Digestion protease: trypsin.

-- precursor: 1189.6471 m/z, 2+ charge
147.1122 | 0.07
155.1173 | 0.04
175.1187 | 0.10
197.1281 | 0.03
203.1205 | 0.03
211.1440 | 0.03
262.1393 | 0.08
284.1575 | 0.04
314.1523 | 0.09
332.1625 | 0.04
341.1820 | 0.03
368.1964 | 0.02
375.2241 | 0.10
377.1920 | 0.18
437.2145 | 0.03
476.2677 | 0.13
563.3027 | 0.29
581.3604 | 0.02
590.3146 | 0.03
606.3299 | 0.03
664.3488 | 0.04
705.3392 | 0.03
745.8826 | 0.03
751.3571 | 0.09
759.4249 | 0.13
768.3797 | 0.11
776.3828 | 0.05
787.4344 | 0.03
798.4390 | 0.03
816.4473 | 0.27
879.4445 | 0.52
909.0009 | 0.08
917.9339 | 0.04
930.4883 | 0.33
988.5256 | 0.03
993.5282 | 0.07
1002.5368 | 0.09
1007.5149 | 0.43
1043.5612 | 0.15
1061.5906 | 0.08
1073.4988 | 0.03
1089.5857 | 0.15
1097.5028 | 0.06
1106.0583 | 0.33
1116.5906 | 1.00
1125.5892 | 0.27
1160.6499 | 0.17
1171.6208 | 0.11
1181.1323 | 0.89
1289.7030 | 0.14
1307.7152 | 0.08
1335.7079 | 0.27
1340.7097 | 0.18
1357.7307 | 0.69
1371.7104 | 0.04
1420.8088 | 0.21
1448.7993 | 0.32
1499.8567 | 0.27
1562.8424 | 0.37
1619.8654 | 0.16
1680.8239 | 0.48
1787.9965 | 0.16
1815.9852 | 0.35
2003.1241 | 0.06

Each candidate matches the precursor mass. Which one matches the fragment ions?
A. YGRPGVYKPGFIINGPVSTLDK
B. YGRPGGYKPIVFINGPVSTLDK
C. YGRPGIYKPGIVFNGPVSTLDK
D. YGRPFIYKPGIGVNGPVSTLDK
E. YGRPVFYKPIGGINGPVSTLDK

It is B, YGRPGGYKPIVFINGPVSTLDK. Matched b and y ions: 17 for A, 22 for B, 17 for C, 15 for D and 17 for E.

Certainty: high, 99%
Peak identities: {"147.11": "y1", "262.14": "y2", "375.22": "y3", "476.27": "y4", "563.30": "y5", "759.42": "y7", "816.45": "y8", "930.49": "y9", "1043.56": "y10", "1289.70": "y12", "1499.86": "y14", "377.19": "b3", "751.36": "b7", "879.44": "b8", "1089.59": "b10", "1335.71": "b12", "1448.80": "b13", "1562.84": "b14", "1619.87": "b15", "1815.99": "b17", "1002.54": "b19^2", "1116.59": "b21^2", "798.44": "y8-18", "1171.62": "b11-17", "993.53": "b19-18^2", "1061.59": "a10", "1307.72": "a12", "1420.81": "a13", "1788.00": "a17", "1181.13": "parent-17^2", "197.13": "int. PV", "211.14": "int. PI", "284.16": "int. PVS", "341.18": "int. GPVS"}